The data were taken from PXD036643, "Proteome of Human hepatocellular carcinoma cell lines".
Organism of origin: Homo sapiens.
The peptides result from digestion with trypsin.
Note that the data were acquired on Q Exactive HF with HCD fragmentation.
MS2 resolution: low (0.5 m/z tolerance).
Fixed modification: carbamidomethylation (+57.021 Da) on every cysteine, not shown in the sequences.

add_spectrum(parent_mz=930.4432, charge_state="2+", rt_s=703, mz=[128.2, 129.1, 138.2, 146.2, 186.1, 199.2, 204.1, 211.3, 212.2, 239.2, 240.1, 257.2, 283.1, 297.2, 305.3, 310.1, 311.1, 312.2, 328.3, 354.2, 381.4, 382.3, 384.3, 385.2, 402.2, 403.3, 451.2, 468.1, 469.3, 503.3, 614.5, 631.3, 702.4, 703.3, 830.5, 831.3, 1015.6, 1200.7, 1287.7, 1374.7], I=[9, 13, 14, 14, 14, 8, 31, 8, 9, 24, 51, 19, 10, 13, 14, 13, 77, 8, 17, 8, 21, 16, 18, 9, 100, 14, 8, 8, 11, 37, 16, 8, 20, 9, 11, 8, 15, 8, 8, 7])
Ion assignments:
- y2+, 204.1
- y3+, 305.3
- y4+, 402.2
- y5+, 503.3
- y6+, 631.3
- y7+, 702.4
- y8+, 830.5
- y10+, 1015.6
- y12+, 1200.7
- y13+, 1287.7
- y14+, 1374.7
- b2+, 257.2
- b3+, 328.3
- y1-H2O+, 129.1
- y2-H2O+, 186.1
- y4-H2O+, 384.3
- y6-NH3+, 614.5
- b2-H2O+, 239.2
- b2-NH3+, 240.1
- b3-H2O+, 310.1
- b3-NH3+, 311.1
- b4-H2O+, 381.4
- b5-H2O+, 468.1
- b5-NH3+, 469.3
- y4+ M+1, 403.3
- y7+ M+1, 703.3
Leading candidate: QQAASSSGQGQQAQTPTGK, 0.99
PTMs: none
Formula: C73H122N26O31
Calculated mass: 1858.8769 Da
Mass error: -2.7 ppm
Backbone bonds with an ion: 13 of 18
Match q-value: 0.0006
Observed mass: 1858.872 Da
Termini: one end was not made by the enzyme
Order not shown by the fragments: A4-S5, G8-Q9, G10-Q11, G18-K19